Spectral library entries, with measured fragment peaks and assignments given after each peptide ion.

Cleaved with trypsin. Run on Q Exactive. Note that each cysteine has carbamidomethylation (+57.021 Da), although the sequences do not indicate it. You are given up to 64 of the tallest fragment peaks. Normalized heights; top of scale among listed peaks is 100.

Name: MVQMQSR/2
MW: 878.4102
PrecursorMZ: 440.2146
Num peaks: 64
101.069 24
104.053 46 Imm-M
110.072 2
115.087 2
116.071 3
117.103 2
120.081 2
129.103 57
130.087 23
136.076 15
139.087 4
141.103 2
147.113 31
155.118 4
158.101 60
167.082 14
175.119 19 y1
184.109 8
203.122 100 a2
207.113 7
212.140 7
214.102 6
215.085 3
219.186 3
223.167 5
228.135 6 internal-VQ
231.116 10 b2
232.113 3 internal-QM-CO
242.097 6
242.187 5
243.080 7
245.127 6 y2-NH3
252.170 3
260.107 9 internal-QM
260.197 29
262.152 8 y2
276.139 4
289.162 6
344.144 8
355.172 6
356.158 4
359.176 2 b3
370.153 4
371.139 5
373.183 11 y3-NH3
375.224 4
388.166 4 internal-QMQ
389.222 3
390.210 19 y3
482.227 2
490.249 4
504.237 2
521.252 42 y4
532.249 4
538.255 3
555.277 5
603.338 8
614.271 2
619.274 4
631.301 37 y5-H2O
632.286 29 y5-NH3
645.330 5
649.309 97 y5
748.378 27 y6
How sure: 0.99